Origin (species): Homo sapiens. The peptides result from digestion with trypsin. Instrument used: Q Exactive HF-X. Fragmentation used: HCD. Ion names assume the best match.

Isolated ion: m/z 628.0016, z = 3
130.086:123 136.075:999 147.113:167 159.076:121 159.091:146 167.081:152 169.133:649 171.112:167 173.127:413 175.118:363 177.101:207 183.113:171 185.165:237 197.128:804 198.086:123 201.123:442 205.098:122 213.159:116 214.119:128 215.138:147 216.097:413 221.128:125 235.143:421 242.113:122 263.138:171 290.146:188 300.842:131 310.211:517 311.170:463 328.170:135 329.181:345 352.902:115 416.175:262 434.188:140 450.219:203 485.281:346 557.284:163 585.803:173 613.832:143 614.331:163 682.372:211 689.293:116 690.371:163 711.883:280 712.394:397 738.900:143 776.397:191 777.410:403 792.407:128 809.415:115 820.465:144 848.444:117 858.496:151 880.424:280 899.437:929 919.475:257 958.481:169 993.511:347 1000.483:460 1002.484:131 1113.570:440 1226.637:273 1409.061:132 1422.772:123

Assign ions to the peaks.
a2: 173.127
b2-H2O: 183.113
b2: 201.123
y2: 290.146
PVI internal: 310.211
b3-H2O: 311.170
MPV internal: 328.170
b3: 329.181
y7++: 450.219
b5: 557.284
y10++: 613.832
y10++ isotope: 614.331
y5: 689.293
y12++: 711.883
y13++: 777.410
y7: 899.437
y8: 1000.483
y9: 1113.570
y10: 1226.637
y12: 1422.772

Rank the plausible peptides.
ISQMPVILTPLHFDRD
How sure: confident, 99%
Also possible: none close

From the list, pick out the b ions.
b2, b3 and b5.

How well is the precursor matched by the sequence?
Theory gives m/z 628.0012; the error is then +0.6 ppm.

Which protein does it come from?
GMP synthase [glutamine-hydrolyzing] (GMPS, P49915), residues 608 to 623.

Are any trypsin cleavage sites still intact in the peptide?
The count is 1, after R15.